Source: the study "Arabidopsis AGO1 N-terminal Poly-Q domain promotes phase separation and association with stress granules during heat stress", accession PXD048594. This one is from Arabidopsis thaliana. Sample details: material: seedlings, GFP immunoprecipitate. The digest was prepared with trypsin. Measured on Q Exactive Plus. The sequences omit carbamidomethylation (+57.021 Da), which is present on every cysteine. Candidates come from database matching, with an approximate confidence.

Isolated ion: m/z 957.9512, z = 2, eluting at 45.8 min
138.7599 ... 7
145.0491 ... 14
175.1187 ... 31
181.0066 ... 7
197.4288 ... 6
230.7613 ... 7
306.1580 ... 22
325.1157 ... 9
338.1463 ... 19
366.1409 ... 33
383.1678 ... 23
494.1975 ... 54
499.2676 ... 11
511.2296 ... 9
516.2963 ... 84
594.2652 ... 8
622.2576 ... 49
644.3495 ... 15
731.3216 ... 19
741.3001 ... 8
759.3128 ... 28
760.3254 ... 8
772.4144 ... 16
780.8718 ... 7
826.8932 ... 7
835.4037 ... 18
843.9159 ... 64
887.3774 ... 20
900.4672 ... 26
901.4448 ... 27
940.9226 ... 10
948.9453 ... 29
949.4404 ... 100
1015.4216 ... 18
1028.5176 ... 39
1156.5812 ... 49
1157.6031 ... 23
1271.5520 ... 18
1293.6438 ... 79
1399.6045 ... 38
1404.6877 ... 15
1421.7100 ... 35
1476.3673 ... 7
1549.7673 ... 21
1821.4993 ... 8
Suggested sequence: [+42.0106]-ADHQQHQQQQQPIMR
Posterior probability: 0.99
Modified residues: acetylation on the N-terminus
Molecular formula: C78H123N29O26S
Calculated monoisotopic mass: 1913.8915 Da
Error: -1.9 ppm
Share of listed intensity explained: 84%
Backbone bonds with an ion: 12 of 14
Residues whose order the peaks leave open: A1-D2, P12-I13
Interpreted peaks: 175.1187 -> y1, 306.1580 -> y2, 516.2963 -> y4, 644.3495 -> y5, 772.4144 -> y6, 900.4672 -> y7, 1028.5176 -> y8, 1156.5812 -> y9, 1293.6438 -> y10, 1421.7100 -> y11, 1549.7673 -> y12, 843.9159 -> y13^2, 366.1409 -> b3, 494.1975 -> b4, 622.2576 -> b5, 759.3128 -> b6, 887.3774 -> b7, 1015.4216 -> b8, 1271.5520 -> b10, 1399.6045 -> b11, 499.2676 -> y4-NH3, 1404.6877 -> y11-NH3, 835.4037 -> y13-NH3^2, 741.3001 -> b6-H2O, 338.1463 -> a3, 594.2652 -> a5, 731.3216 -> a6, 948.9453 -> precursor-H2O^2, 949.4404 -> precursor-NH3^2